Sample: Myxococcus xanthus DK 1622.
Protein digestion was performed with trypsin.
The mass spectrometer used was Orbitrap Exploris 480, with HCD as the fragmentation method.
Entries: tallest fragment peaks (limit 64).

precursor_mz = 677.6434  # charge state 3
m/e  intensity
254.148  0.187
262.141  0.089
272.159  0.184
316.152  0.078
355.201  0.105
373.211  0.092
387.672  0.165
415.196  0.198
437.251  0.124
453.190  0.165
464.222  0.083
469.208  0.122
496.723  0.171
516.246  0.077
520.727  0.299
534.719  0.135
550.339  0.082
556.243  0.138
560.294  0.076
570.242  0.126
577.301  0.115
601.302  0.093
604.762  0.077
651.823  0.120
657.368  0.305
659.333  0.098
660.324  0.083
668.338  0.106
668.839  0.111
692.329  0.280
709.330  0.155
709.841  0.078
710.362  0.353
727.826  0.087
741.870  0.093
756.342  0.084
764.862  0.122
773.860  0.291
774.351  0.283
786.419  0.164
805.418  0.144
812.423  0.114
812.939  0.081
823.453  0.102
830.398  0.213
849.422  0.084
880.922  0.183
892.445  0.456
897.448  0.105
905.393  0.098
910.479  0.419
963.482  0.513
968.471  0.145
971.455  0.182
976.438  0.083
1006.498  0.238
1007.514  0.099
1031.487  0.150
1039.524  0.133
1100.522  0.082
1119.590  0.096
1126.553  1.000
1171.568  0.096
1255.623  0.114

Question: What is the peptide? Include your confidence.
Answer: GRDKSDDMYASIDLAMDK - confident, 99%

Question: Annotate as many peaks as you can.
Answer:
ion	m/z
y10	1126.553
y9	963.482
y8	892.445
b7	774.351
y6	692.329
internal ASI-H2O	254.148
internal ASI	272.159
b7++	387.672
b8++	453.190
y7	805.418
b9++	534.719
b10++	570.242
y5	577.301
b8	905.393
y2	262.141
b13++	727.826
b7-H2O	756.342
y4	464.222
internal SID	316.152
b11-H2O++	604.762

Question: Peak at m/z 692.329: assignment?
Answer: m/z: 692.329 | Ion: y6 | Description: the last 6 residues (DLAMDK), charge 1+

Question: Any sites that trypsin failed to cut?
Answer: 2, C-terminal to R2 and K4.

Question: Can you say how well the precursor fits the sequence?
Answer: Theory gives m/z 677.6434; the error is then -0.1 ppm.